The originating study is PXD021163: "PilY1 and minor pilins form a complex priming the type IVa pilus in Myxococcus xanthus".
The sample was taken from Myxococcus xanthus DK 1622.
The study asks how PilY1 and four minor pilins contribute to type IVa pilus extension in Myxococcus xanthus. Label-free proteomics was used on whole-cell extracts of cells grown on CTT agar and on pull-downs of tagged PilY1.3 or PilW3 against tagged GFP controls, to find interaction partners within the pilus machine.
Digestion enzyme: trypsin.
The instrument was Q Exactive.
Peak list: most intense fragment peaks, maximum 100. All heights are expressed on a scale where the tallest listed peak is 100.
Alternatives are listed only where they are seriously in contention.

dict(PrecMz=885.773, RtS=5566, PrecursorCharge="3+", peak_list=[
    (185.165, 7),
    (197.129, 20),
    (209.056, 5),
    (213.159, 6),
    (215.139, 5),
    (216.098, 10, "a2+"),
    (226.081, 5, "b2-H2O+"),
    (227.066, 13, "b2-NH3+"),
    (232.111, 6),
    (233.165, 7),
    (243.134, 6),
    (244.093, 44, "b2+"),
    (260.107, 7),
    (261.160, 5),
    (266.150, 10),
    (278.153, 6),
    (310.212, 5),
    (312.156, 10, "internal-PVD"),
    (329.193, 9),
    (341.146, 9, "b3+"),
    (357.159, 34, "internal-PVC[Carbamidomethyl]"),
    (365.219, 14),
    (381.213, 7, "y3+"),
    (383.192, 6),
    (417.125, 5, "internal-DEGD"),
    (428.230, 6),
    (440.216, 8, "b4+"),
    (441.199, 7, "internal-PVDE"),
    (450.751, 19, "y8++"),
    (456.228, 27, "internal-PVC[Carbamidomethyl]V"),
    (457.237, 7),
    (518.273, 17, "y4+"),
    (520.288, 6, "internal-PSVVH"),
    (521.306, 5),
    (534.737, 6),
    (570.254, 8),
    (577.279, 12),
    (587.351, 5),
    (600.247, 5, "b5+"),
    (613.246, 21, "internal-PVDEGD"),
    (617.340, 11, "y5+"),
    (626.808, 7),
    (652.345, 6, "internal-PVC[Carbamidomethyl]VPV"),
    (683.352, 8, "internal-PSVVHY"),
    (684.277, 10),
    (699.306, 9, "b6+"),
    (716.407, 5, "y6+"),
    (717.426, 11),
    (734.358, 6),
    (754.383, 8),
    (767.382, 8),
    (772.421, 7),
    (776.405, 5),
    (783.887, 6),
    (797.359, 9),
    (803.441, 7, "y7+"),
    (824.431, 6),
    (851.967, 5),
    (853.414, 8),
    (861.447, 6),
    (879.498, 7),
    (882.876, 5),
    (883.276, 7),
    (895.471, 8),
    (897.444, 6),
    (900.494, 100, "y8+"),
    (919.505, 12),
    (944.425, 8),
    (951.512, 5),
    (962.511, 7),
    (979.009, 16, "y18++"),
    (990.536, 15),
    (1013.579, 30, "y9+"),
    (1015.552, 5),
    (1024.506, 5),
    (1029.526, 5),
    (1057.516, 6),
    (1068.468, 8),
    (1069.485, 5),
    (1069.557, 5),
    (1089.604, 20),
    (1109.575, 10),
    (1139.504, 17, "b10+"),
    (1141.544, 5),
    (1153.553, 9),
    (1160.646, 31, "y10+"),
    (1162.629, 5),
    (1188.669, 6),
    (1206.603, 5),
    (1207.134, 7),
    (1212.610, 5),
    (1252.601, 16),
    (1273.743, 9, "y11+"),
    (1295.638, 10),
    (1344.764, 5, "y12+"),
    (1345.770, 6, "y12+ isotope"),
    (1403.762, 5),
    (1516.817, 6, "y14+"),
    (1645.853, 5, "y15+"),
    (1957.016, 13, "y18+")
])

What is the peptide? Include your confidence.
DQPVC[Carbamidomethyl]VPVDEGDALFLPSVVHYAK, firm

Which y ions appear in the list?
y3, y4, y5, y6, y7, y8, y9, y10, y11, y12, y14, y15 and y18.

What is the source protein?
Chaperone protein HscA homolog (hscA, Q1D2G2), residues 37 to 60.

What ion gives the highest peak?
That's y8+ at m/z 900.494, in other words the last 8 residues (PSVVHYAK), charge 1+.

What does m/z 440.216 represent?
Peak m/z 440.216 -> b4+: the first 4 residues (DQPV), charge 1+.